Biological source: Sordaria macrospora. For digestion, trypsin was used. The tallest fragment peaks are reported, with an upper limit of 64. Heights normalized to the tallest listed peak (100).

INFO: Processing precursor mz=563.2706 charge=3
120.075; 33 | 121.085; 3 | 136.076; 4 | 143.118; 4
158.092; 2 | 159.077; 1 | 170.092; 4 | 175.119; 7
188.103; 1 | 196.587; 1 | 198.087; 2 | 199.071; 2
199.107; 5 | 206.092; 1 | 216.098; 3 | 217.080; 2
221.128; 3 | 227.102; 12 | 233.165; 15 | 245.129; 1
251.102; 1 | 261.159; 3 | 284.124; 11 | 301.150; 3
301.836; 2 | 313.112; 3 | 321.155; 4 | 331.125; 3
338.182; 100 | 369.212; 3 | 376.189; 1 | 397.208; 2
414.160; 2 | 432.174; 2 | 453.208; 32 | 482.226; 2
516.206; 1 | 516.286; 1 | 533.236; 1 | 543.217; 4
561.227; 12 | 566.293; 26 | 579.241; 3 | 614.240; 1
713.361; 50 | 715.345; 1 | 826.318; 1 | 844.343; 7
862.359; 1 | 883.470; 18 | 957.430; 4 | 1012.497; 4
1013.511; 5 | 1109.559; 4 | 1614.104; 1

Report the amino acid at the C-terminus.
Arginine, R.

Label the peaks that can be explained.
136.076 = Y immonium; 158.092 = y1-NH3; 159.077 = int GT; 175.119 = y1; 188.103 = a3; 198.087 = b3-H2O; 199.071 = int TD-H2O; 199.107 = int PE-CO; 216.098 = b3; 217.080 = int TD; 227.102 = int PE; 233.165 = int LF-CO; 245.129 = int FP; 261.159 = int LF; 284.124 = int PEG; 313.112 = b4-H2O; 321.155 = y2-NH3; 331.125 = b4; 338.182 = y2; 376.189 = int FID; 397.208 = int PEGL; 414.160 = b5-H2O; 432.174 = b5; 453.208 = y3; 561.227 = b6-H2O; 566.293 = y4; 579.241 = b6; 713.361 = y5; 844.343 = b9-H2O; 862.359 = b9; 883.470 = y7; 957.430 = b10-H2O; 1012.497 = y8; 1109.559 = y9

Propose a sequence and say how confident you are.
1. GGTDTFPEGLFIDYR | 99%

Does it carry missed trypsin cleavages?
It has none.

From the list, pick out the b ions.
b3, b4, b5, b6 and b9.